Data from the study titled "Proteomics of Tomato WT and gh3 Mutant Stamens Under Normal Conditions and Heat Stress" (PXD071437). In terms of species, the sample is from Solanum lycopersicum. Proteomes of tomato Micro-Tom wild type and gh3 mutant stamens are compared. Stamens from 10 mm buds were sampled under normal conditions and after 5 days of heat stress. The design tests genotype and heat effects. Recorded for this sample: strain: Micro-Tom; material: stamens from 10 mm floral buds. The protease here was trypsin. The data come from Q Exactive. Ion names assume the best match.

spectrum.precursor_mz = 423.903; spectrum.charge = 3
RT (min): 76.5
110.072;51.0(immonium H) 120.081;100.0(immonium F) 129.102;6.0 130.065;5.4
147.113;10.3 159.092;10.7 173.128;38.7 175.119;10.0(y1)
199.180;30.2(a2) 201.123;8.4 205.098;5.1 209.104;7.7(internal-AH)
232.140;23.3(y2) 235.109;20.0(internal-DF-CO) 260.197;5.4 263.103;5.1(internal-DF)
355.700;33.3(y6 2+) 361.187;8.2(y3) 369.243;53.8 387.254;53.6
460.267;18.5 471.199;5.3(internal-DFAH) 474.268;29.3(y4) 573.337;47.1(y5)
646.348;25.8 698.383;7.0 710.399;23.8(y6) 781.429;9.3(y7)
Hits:
1. LIDFAHVIEGR - 99%
PTMs: none
Theoretical neutral mass: 1268.6877 Da
Explained intensity: 62%
Bond coverage: 7 of 10
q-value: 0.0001
Taxon: Solanum lycopersicum
Neutral mass: 1268.687 Da
Residues whose order the peaks leave open: L1-F4